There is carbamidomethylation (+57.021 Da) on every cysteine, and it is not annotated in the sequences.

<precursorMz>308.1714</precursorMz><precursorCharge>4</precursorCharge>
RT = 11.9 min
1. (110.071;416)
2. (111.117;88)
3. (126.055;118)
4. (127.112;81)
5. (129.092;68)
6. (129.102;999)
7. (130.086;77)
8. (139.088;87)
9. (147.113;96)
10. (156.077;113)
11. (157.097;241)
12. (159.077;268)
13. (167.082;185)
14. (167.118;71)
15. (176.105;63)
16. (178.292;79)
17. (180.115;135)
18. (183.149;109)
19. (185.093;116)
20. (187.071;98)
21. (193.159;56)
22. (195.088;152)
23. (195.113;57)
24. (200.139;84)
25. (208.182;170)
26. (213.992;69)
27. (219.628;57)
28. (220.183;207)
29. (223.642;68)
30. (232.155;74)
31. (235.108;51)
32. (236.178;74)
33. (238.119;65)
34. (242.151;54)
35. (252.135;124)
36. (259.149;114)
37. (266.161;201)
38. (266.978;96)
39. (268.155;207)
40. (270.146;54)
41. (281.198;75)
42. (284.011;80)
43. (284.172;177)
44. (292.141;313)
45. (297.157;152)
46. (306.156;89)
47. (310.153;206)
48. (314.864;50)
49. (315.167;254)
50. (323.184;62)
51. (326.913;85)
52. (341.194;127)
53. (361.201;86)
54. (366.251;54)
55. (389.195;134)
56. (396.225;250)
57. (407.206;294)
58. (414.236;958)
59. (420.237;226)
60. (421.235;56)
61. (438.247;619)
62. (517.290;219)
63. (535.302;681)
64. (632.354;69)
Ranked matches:
- DAKVPSPPPGHK [99%]
Mods: none | Monoisotopic mass: 1228.6564 Da | Precursor error: +0.1 ppm | Cleavages seen: 9 of 11 | Protein match: DNA topoisomerase 1 (TOP1, P11387) | Location: 389-400 | Observed mass: 1228.656 Da | Order not shown by the fragments: D1-A2, P5-S6
Assigned peaks:
y1-H2O 129.102
b4 414.236
y5 535.302
y4 438.247
Imm-H 110.071
internal PGH 292.141
a2 159.077
b3 315.167
b4-H2O 396.225
internal PS-CO 157.097
y4-H2O 420.237
y5^2 268.155
y2-H2O 266.161
internal PS-H2O 167.082
y2 284.172
b3-H2O 297.157
internal GH 195.088
internal PPGH 389.195
y3 341.194
internal PPG 252.135
internal PS 185.093
b2 187.071
y1 147.113
internal AK 200.139
y1-NH3 130.086
internal PP-CO 167.118
y6 632.354
y3-H2O 323.184
internal PP 195.113
y4^2 219.628

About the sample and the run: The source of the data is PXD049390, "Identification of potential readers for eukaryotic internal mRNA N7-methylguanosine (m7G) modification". Taxon: Homo sapiens. Protease for the digest: trypsin. The experiment used Orbitrap Fusion Lumos as its mass spectrometer.